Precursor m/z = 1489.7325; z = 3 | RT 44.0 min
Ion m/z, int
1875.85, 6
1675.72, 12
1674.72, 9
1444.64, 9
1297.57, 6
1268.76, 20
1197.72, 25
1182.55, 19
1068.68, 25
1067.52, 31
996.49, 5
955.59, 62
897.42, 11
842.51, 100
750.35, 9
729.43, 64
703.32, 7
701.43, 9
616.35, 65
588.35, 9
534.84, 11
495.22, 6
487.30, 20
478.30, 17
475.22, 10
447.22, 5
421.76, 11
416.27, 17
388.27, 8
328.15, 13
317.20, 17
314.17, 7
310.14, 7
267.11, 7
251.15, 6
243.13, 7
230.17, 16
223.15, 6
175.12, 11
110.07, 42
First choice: (+229.16)-SVAELLIIEAPTEFVEHLEDQTVTEFDDAVFSC(+57.02)QLSR (99%)
Modifications: a TMT 6/10/11-plex tag on the N-terminus and carbamidomethylation on C33 | Chemical formula: C195[13C]4H309N46[15N]O67S | Calculated monoisotopic mass: 4466.2042 Da | Share of listed intensity explained: 93% | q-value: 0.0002 | Neutral mass: 4466.176 Da
Matched peaks:
| m/z | ion |
|---|---|
| 110.07 | imm(H) |
| 175.12 | y(1) |
| 223.15 | internal-HL-CO |
| 230.17 | whole tag |
| 243.13 | internal-EL |
| 251.15 | internal-HL |
| 267.11 | internal-EH |
| 310.14 | internal-PTE-H2O |
| 314.17 | internal-AEL |
| 317.20 | b(1) |
| 328.15 | internal-PTE |
| 388.27 | a(2) |
| 416.27 | b(2) |
| 475.22 | internal-PTEF |
| 487.30 | b(3) |
| 495.22 | internal-HLED |
| 588.35 | a(4) |
| 616.35 | b(4) |
| 701.43 | a(5) |
| 703.32 | internal-PTEFVE |
| 729.43 | b(5) |
| 750.35 | y(6) |
| 842.51 | b(6) |
| 897.42 | y(7) |
| 955.59 | b(7) |
| 996.49 | y(8) |
| 1067.52 | y(9) |
| 1068.68 | b(8) |
| 1182.55 | y(10) |
| 1197.72 | b(9) |
| 1268.76 | b(10) |
| 1297.57 | y(11) |
| 1444.64 | y(12) |
| 1674.72 | y(14) |
| 1675.72 | y(14) M+1 |

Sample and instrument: The peptides come from proteins digested with trypsin. How were the ions fragmented? By HCD.